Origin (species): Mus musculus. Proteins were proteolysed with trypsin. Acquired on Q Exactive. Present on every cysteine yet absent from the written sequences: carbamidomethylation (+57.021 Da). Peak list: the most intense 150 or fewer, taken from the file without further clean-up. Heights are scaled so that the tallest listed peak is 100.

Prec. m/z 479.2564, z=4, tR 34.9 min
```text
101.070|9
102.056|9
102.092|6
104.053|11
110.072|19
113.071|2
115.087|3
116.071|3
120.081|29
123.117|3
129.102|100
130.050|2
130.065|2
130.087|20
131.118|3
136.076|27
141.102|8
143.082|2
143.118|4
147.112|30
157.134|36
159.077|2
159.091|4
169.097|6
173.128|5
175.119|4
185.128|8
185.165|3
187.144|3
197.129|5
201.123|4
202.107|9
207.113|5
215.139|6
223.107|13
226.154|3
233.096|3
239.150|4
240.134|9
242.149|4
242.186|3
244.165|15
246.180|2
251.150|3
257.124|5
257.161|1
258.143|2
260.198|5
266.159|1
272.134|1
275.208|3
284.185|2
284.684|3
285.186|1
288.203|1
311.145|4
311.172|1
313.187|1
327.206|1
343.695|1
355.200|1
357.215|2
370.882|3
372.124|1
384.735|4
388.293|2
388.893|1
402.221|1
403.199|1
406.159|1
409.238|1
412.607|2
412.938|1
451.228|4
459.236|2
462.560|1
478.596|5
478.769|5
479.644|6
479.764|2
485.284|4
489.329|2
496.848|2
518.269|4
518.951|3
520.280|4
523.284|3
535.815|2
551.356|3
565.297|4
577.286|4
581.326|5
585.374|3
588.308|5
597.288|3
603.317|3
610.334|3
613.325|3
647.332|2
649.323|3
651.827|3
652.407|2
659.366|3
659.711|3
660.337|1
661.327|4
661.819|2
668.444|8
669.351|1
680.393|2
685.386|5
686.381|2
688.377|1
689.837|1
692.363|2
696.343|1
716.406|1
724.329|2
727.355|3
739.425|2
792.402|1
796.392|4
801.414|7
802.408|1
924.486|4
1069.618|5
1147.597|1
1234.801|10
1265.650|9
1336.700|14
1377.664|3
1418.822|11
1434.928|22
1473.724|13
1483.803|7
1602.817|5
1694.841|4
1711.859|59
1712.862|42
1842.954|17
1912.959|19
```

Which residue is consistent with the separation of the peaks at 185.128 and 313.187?
Spacing 128.059 -> glutamine (Q), residue mass 128.059.

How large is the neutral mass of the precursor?
The neutral mass is 1912.996 Da, from (m/z − 1.00728) × 4.

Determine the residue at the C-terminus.
That is lysine (K).

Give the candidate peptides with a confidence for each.
#1 ALQKYEKEKFEEMIK | very strong, 99%

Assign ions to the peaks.
101.070 (immonium Q); 102.056 (immonium E); 104.053 (immonium M); 120.081 (immonium F); 129.102 (y1-H2O); 130.087 (y1-NH3); 136.076 (immonium Y); 147.112 (y1); 157.134 (a2); 185.128 (b2); 242.186 (y2-H2O); 260.198 (y2); 313.187 (b3); 406.159 (int. FEE); 518.269 (y8-H2O++); 520.280 (y4); 649.323 (y5); 792.402 (y12-H2O++); 796.392 (y6); 801.414 (y12++); 924.486 (y7); 1473.724 (y11); 1711.859 (y13-H2O); 1712.862 (y13-H2O 13C); 1842.954 (y14)

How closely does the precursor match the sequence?
That is an error of -0.2 ppm, since the calculated m/z is 479.2565.

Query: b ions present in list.
b2 and b3.

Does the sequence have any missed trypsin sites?
It contains 3, located after K4, K7 and K9.

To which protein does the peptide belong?
T-complex protein 1 subunit epsilon (Cct5, P80316), residues 276 to 290.